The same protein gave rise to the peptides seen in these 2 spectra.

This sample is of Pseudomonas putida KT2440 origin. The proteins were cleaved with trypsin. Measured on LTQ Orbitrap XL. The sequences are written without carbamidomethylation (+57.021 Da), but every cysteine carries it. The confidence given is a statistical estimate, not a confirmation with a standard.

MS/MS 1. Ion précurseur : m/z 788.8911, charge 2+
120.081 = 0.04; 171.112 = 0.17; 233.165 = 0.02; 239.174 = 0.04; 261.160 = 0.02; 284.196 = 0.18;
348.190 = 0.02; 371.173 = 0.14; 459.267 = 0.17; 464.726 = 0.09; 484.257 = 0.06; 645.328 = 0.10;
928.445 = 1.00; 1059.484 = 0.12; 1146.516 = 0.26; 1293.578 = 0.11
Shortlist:
#1 VALFSMPADADGVQR, confident
Fragment matches:
y4	459.27
y6	645.33
y9	928.45
y9++	464.73
y10	1059.48
y11	1146.52
y12	1293.58
b2	171.11
b3	284.20
internal-LF-CO	233.17
internal-LF	261.16
internal-LFS	348.19
immonium F	120.08

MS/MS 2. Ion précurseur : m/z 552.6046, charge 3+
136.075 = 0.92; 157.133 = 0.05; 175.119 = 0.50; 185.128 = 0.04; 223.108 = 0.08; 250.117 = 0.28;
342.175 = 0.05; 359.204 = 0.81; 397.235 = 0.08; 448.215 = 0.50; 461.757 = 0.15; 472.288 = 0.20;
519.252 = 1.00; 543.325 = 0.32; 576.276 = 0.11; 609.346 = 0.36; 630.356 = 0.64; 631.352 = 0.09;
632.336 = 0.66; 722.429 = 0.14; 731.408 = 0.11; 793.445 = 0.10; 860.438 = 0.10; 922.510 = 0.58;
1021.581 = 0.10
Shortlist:
#1 NYANLAESYSAIPSR, fairly confident
Fragment matches:
y1	175.12
y3	359.20
y4	472.29
y5	543.33
y6	630.36
b5	576.28
y3-NH3	342.18
a2	250.12
internal-LA-CO	157.13
internal-LA	185.13
immonium Y	136.08
Further peaks fit a co-eluting peptide: AVRPGQIAEVLAASDR (3+, m/z 551.64): y4 448.22, y5 519.25, b6 609.35, y6 632.34, b7 722.43, y7 731.41, b9 922.51, b10 1021.58

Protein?
Aminoglycoside phosphotransferase domain-containing protein (PP_4684, Q88DY4).

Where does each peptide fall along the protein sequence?
VALFSMPADADGVQR (299-313), NYANLAESYSAIPSR (322-336).

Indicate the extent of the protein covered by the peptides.
In residues: 30 of 520, or 6%.